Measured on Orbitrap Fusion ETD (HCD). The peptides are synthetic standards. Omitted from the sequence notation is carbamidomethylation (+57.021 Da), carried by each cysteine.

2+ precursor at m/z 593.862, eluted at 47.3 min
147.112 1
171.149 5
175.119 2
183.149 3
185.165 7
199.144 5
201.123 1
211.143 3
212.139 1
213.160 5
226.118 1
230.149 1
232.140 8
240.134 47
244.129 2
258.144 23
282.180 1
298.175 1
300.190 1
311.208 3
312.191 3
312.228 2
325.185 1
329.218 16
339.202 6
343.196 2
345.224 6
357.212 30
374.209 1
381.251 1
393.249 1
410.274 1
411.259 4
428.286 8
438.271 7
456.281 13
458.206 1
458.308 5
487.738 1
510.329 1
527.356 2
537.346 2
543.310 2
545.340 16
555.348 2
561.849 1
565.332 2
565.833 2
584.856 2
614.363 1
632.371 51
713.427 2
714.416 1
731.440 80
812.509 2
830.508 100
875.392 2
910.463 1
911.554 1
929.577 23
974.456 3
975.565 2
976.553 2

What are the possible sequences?
GSLVVVSSLLGR (near certain, 99%)

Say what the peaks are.
internal VV-CO at 171.149 | y1 at 175.119 | internal LV-CO at 185.165 | internal VV at 199.144 | internal SL at 201.123 | internal LV at 213.160 | a3 at 230.149 | y2 at 232.140 | b3-H2O at 240.134 | b3 at 258.144 | internal SLV-H2O at 282.180 | internal SLV at 300.190 | internal LVV at 312.228 | a4 at 329.218 | b4-H2O at 339.202 | y3 at 345.224 | b4 at 357.212 | a5 at 428.286 | b5-H2O at 438.271 | b5 at 456.281 | y4 at 458.308 | a6 at 527.356 | y5 at 545.340 | b6 at 555.348 | prec-H2O++ at 584.856 | y6-H2O at 614.363 | y6 at 632.371 | y7-H2O at 713.427 | y7-NH3 at 714.416 | y7 at 731.440 | y8 at 830.508 | y9 at 929.577

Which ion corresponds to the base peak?
The peak at m/z 830.508 is the ion y8, which here means the last 8 residues (VVSSLLGR), charge 1+.

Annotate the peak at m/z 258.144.
m/z 258.144 is identified as b3, representing the first 3 residues (GSL), charge 1+.